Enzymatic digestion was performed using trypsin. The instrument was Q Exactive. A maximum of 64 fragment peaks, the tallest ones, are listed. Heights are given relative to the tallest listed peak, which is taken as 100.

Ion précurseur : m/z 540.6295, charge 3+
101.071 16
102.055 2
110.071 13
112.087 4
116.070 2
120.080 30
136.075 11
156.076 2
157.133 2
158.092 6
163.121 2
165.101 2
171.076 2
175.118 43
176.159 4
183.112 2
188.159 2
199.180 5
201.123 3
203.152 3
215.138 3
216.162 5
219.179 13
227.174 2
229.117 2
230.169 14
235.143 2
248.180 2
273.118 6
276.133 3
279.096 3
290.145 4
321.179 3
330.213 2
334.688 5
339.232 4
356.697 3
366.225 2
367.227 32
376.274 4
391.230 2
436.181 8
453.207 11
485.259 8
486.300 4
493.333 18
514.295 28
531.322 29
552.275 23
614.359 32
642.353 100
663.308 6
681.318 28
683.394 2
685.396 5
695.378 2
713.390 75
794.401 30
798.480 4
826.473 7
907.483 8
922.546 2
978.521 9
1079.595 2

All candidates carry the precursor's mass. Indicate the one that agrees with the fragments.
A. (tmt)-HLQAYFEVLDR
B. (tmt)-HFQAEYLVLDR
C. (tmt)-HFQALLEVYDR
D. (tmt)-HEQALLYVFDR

C = (tmt)-HFQALLEVYDR.

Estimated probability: 0.99
Fragment matches: 101.07 [imm. Q] | 102.06 [imm. E] | 110.07 [imm. H] | 112.09 [imm. R-NH3] | 120.08 [imm. F] | 136.08 [imm. Y] | 158.09 [y(1)-NH3] | 175.12 [y(1)] | 199.18 [int LL-CO] | 201.12 [int EV-CO] | 227.17 [int LL] | 229.12 [int EV] | 230.17 [intact tag] | 273.12 [y(2)-NH3] | 276.13 [int FQ] | 279.10 [int YD] | 290.15 [y(2)] | 339.23 [a(1)] | 367.23 [b(1)] | 436.18 [y(3)-NH3] | 453.21 [y(3)] | 486.30 [a(2)] | 514.30 [b(2)] | 552.28 [y(4)] | 614.36 [a(3)] | 642.35 [b(3)] | 663.31 [y(5)-H2O] | 681.32 [y(5)] | 685.40 [a(4)] | 695.38 [b(4)-H2O] | 713.39 [b(4)] | 794.40 [y(6)] | 798.48 [a(5)] | 826.47 [b(5)] | 907.48 [y(7)] | 978.52 [y(8)]